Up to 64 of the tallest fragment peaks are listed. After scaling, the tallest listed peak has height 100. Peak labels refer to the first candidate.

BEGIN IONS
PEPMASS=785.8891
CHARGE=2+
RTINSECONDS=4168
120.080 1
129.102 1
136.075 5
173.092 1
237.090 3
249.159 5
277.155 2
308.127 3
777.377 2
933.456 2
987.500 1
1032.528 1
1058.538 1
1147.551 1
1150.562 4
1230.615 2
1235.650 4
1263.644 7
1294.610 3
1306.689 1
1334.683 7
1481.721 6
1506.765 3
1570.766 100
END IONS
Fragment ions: 120.080 (F immonium), 136.075 (Y immonium), 173.092 (y2-64), 237.090 (y2), 249.159 (a2), 277.155 (b2), 308.127 (y3), 777.377 (precursor-17^2), 933.456 (y8), 1032.528 (y9), 1147.551 (y10), 1150.562 (b9), 1230.615 (y11-64), 1235.650 (a10), 1263.644 (b10), 1294.610 (y11), 1306.689 (a11), 1334.683 (b11), 1481.721 (b12), 1570.766 (precursor)
Peptide candidates: {"YLFDVQRNNIAM[Oxidation]A": "99%"}
Mods: oxidation on M12 | Chemical formula: C69H107N19O21S | Calculated mass: 1569.7610 Da | Precursor mass error: +1.7 ppm | Intensity explained: 96% | Bond coverage: 8 of 12 | From protein: ATP synthase peripheral stalk subunit b, mitochondrial (ATP5PB, P24539) | Position in protein: 165-177 | Taxon: Homo sapiens | Observed mass: 1569.764 Da | Order not shown by the fragments: Y1-L2, Q6-N9

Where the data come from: Organism of origin: Homo sapiens. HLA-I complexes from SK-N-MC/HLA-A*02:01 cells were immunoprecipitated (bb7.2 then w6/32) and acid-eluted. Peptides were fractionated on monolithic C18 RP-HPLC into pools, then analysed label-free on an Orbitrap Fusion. Sample conditions: run type: fraction series; strain: SK-N-MC expressing HLA-A*02:01; material: cells; health: Ewing sarcoma; treatment: untreated; extract: HLA class I peptides (bb7.2 immunoprecipitation); fraction: 6. Proteolytic digestion was not part of the sample preparation. Spectra from Orbitrap Fusion.